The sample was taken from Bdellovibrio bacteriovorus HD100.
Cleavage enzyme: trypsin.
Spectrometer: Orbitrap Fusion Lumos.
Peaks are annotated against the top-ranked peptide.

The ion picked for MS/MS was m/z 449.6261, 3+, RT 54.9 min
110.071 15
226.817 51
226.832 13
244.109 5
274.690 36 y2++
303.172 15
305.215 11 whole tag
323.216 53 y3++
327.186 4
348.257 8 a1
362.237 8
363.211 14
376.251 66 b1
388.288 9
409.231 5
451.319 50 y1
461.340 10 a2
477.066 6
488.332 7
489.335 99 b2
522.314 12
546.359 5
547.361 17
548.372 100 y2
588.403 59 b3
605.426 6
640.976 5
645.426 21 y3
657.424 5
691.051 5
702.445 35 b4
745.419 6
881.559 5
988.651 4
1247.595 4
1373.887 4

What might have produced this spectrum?
(tmtpro)-ALVNPPK(tmtpro)
Reliability: 99%

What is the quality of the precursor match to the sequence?
Taking 449.6266 as the calculated m/z, the error equals -1.0 ppm.